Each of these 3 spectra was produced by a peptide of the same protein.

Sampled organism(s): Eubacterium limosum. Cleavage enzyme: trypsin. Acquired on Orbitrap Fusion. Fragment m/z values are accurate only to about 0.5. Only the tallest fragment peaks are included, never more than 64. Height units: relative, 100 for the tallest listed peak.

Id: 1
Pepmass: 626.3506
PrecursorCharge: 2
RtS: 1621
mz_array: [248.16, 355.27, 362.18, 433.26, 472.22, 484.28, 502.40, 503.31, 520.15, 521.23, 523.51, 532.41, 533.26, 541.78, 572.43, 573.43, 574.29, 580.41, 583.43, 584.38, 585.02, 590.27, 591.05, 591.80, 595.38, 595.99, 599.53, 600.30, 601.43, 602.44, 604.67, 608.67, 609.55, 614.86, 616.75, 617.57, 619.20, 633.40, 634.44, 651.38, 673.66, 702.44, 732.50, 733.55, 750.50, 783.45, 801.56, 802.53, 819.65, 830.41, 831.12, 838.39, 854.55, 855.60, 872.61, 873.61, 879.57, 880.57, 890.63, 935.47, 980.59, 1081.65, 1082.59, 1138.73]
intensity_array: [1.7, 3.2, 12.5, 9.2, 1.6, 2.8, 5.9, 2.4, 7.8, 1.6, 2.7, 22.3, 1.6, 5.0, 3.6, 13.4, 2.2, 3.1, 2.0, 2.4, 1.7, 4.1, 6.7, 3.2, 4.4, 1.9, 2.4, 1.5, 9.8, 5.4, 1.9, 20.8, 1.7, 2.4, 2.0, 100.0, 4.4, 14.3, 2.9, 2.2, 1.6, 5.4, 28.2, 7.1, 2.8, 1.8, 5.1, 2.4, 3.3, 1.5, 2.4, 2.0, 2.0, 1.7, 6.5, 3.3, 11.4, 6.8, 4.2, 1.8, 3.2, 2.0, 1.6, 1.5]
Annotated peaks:
355.27	b4-H2O
362.18	y3
433.26	y4
502.40	b5-H2O
503.31	b5-H2O iso1
520.15	b5
521.23	b5 iso1
532.41	y5
533.26	y5 iso1
601.43	b6-H2O
617.57	precursor-H2O²⁺
619.20	b6
633.40	y6
634.44	y6 iso1
702.44	b7-H2O
732.50	y7
733.55	y7 iso1
801.56	b8-H2O
802.53	b8-H2O iso1
819.65	b8
872.61	b9-H2O
873.61	b9-H2O iso1
879.57	y8
880.57	y8 iso1
890.63	b9
980.59	y9
What it could be: {"LGTTFVTVANTK": 0.99}

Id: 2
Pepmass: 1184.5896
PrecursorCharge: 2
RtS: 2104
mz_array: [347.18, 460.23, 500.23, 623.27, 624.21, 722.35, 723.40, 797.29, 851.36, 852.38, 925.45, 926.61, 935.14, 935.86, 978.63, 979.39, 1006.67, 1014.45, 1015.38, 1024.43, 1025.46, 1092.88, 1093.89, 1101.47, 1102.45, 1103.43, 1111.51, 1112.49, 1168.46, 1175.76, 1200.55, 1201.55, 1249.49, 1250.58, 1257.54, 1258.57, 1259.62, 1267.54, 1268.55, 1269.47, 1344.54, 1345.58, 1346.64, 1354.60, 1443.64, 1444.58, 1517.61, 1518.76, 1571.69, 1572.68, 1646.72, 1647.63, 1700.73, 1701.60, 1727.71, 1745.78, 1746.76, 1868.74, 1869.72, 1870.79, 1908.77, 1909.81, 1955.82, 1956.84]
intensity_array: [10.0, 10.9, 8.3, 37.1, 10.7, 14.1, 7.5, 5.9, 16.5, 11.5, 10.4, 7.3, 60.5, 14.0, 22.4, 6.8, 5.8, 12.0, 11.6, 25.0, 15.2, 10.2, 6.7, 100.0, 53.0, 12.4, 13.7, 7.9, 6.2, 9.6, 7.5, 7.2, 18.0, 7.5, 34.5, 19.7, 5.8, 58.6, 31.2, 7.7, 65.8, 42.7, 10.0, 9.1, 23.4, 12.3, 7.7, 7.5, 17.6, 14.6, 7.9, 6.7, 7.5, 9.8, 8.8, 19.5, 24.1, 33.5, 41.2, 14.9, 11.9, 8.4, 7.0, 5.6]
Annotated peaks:
347.18	y3
460.23	y4
500.23	b5
623.27	y5
624.21	y5 iso1
722.35	y6
723.40	y6 iso1
797.29	b8
851.36	y7
852.38	y7 iso1
925.45	b9
926.61	b9 iso1
935.14	y17²⁺
978.63	y18²⁺
1014.45	y8
1024.43	b10
1025.46	b10 iso1
1101.47	y9
1102.45	y9 iso1
1111.51	b11
1112.49	b11 iso1
1168.46	b12
1175.76	precursor-H2O²⁺
1200.55	y10
1201.55	y10 iso1
1249.49	b13-H2O
1257.54	y11
1258.57	y11 iso1
1267.54	b13
1268.55	b13 iso1
1344.54	y12
1345.58	y12 iso1
1354.60	b14
1443.64	y13
1444.58	y13 iso1
1517.61	b15
1518.76	b15 iso1
1571.69	y14
1572.68	y14 iso1
1646.72	b16
1647.63	b16 iso1
1700.73	y15
1701.60	y15 iso1
1727.71	b17-H2O
1745.78	b17
1746.76	b17 iso1
1868.74	y17
1869.72	y17 iso1
1908.77	b18
1909.81	b18 iso1
1955.82	y18
1956.84	y18 iso1
What it could be: {"ALDLSPAEQVSGVSYEVYIGDR": 0.99}

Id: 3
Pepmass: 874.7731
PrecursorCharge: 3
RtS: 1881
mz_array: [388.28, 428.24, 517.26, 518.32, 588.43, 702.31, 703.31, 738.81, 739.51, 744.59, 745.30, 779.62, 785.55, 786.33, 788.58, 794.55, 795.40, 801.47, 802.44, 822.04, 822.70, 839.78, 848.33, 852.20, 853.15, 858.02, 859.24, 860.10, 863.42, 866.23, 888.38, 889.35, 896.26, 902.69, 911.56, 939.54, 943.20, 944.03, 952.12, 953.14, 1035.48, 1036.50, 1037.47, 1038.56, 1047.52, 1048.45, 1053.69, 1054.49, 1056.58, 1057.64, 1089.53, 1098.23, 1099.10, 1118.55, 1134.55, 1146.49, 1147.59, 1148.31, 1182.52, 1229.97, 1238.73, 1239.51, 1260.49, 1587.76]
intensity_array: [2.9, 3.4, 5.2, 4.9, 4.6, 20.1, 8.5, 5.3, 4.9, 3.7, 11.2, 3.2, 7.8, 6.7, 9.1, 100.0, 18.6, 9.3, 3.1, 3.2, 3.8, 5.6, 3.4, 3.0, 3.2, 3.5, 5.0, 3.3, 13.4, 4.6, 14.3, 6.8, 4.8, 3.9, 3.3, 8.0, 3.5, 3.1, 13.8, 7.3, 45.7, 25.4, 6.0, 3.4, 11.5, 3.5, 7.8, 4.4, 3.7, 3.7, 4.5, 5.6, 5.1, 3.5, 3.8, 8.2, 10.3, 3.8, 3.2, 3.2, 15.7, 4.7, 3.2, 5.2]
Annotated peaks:
388.28	y3
428.24	b5
517.26	y4
702.31	y6
703.31	y6 iso1
738.81	y13²⁺
745.30	b8
788.58	y14²⁺
794.55	b16²⁺
801.47	y7
802.44	y7 iso1
888.38	y8
889.35	y8 iso1
911.56	b18²⁺
939.54	y17²⁺
952.12	b19-H2O²⁺
1035.48	y9
1036.50	y9 iso1
1047.52	b11 or y19²⁺
1134.55	y10
1146.49	b12
1147.59	y21²⁺
1238.73	b24²⁺
1260.49	b13
1587.76	b16
What it could be: {"ASGIVTSESSQVNNNVFSVNAEQLK": 0.99}

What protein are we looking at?
MurNAc-LAA domain-containing protein (B2M23_07270, A0AAC9W2P0).

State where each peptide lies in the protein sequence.
ASGIVTSESSQVNNNVFSVNAEQLK (266-290), LGTTFVTVANTK (354-365), ALDLSPAEQVSGVSYEVYIGDR (386-407).

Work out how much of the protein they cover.
59 of 951 residues covered (6%).